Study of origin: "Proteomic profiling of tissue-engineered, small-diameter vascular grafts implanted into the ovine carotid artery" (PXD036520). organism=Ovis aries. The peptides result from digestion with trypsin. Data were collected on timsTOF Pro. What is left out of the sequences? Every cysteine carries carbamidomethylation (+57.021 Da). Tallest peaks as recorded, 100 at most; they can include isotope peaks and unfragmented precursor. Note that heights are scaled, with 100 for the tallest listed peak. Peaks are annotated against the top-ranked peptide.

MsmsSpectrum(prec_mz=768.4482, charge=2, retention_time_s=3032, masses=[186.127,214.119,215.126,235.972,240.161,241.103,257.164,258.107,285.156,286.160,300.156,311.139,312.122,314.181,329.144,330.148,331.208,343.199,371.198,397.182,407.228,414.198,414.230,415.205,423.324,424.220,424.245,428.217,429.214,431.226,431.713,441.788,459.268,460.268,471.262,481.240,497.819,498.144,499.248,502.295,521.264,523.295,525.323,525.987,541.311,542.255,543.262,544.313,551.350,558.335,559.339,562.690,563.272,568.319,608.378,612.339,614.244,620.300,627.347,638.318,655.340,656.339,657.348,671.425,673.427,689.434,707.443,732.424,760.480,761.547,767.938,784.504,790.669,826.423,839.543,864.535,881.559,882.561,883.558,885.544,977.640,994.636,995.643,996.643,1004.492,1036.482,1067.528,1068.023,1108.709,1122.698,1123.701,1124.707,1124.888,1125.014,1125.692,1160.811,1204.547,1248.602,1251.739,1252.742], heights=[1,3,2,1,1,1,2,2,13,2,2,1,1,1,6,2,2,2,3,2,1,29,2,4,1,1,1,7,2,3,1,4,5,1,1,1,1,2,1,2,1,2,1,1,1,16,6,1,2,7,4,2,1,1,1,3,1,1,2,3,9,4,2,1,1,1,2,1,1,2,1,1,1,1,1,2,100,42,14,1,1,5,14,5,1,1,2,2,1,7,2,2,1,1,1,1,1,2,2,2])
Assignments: 186.127 a2, 214.119 b2, 257.164 a3, 258.107 internal-EQ, 285.156 b3, 286.160 b3 isotope, 300.156 internal-VAE, 314.181 y3-NH3, 329.144 internal-AEQ, 330.148 internal-AEQ isotope, 331.208 y3, 414.198 b4, 415.205 b4 isotope, 428.217 internal-VAEQ, 459.268 y4, 460.268 y4 isotope, 497.819 y9++, 541.311 y5-NH3, 542.255 b5, 543.262 b5 isotope, 558.335 y5, 559.339 y5 isotope, 608.378 internal-PLLVQG, 627.347 a6, 638.318 b6-NH3, 655.340 b6, 656.339 b6 isotope, 657.348 b6 2nd isotope, 671.425 y6, 784.504 y7, 864.535 y8-NH3, 881.559 y8, 882.561 y8 isotope, 883.558 y8 2nd isotope, 994.636 y9, 1122.698 y10, 1123.701 y10 isotope, 1124.707 y10 2nd isotope, 1251.739 y11, 1252.742 y11 isotope
ID: (carb)-AVAEQIPLLVQGVR (90%)
PTMs: carbamylation on the N-terminus; Molecular formula: C68H118N20O20; Intensity explained: 76%; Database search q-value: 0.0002